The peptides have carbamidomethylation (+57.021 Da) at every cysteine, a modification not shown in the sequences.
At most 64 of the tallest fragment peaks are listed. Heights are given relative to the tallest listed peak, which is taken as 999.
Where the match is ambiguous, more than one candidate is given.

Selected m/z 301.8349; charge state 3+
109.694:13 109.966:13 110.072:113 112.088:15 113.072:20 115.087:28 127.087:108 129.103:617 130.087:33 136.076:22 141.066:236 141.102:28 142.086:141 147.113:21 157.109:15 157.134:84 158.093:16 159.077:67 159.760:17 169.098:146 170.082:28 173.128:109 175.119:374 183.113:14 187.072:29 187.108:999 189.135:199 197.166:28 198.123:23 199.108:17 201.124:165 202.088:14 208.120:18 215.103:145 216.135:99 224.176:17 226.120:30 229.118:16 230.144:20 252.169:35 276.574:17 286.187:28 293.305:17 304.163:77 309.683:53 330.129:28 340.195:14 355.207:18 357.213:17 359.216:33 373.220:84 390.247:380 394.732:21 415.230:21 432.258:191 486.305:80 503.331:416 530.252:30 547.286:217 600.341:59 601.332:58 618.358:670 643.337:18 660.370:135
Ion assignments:
175.119,y1
390.247,y3
503.331,y4
252.169,y4 2+
618.358,y5
309.683,y5 2+
359.216,y6 2+
187.072,b2
157.109,y1-H2O
158.093,y1-NH3
286.187,y2-NH3
373.220,y3-NH3
486.305,y4-NH3
601.332,y5-NH3
159.077,a2
330.129,internal DVD
112.088,imm(R-NH3)
Best match: ADVDLSKR (99%)
Modifications: none
Calculated mass: 902.4821 Da
Precursor mass error: +0.8 ppm
From protein: 40S ribosomal protein S18 (NCU00475, Q7RXX0)
Taxon: Neurospora crassa
Residues whose order the peaks leave open: A1-D2, S6-K7

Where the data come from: The analysed material came from Neurospora crassa. Proteolysis: trypsin. Spectra were acquired on Q Exactive.